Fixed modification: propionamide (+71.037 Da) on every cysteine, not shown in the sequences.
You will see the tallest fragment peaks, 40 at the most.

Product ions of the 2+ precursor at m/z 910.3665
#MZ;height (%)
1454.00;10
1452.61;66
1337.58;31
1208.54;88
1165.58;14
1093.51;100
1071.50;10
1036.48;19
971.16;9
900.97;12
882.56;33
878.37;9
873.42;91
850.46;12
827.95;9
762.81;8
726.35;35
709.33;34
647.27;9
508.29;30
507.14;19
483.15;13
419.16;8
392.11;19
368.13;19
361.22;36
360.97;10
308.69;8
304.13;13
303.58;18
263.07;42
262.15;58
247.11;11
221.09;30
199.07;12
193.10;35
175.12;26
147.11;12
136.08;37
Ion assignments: y1 175.12, y2 262.15, y3 361.22, y4 508.29, y5 726.35, y6 873.42, y7 1036.48, y8 1093.51, y9 1208.54, y10 1337.58, y11 1452.61, b2 221.09, b3 368.13, b4 483.15, y5-NH3 709.33, b3-CH4SO 304.13, b4-CH4SO 419.16, a2 193.10, prec-CH4SO^2 878.37, internal M[Oxidation]D 263.07, internal M[Oxidation]DE 392.11, internal M[Oxidation]DED 507.14, imm(Y) 136.08
Assignment: GYM[Oxidation]DEDGYFW[Dioxidation]FVSR (0.90)
Chemical formula: C83H106N18O27S
Monoisotopic mass: 1818.7196 Da
Error: -0.6 ppm
Share of listed intensity explained: 81%
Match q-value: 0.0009
Protein's organism: Bos taurus
Observed mass: 1818.718 Da
Residues the ladder does not order: G1-Y2

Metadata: The analysed material came from Bos taurus. The sample: strain: German Holstein; material: kidney cortex and medulla; medium: total mixed ration, 15% crude protein. Digestion protease: trypsin. Spectra were acquired on Q Exactive HF.